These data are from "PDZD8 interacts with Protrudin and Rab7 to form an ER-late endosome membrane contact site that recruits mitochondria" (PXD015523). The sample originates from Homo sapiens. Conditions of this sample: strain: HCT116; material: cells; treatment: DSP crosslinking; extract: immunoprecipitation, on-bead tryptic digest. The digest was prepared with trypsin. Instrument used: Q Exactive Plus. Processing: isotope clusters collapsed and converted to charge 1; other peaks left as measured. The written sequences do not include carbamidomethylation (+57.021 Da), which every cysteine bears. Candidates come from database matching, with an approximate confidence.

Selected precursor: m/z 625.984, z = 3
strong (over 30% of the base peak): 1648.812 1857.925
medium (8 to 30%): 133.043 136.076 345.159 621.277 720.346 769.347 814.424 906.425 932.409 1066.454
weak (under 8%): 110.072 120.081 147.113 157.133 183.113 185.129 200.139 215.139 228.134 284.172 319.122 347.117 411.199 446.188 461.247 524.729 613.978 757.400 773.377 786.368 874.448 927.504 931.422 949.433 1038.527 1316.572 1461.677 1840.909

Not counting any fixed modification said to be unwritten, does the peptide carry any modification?
None.

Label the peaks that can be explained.
| m/z | ion |
|---|---|
| 110.07 | immonium H |
| 133.04 | immonium C(cam) |
| 136.08 | immonium Y |
| 147.11 | y1 |
| 200.14 | a2 |
| 228.13 | b2 |
| 284.17 | y2 |
| 757.40 | y6 |
| 769.35 | b7-NH3 |
| 786.37 | b7 |
| 814.42 | y7 |
| 874.45 | y15++ |
| 927.50 | y8 |
| 931.42 | b8-H2O |
| 932.41 | b8-NH3 |
| 949.43 | b8 |
| 1461.68 | b13-H2O |
| 1648.81 | y14 |

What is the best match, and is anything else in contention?
1) QVSDRAEYLGSCLLHK (0.99)

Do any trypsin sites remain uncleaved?
Uncut after R5; total 1.

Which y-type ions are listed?
y1, y2, y6, y7, y8, y14 and y15.

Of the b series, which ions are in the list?
b2, b7 and b8.

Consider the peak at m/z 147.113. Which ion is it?
At m/z 147.113: y1, corresponding to the last residue (K), charge 1+.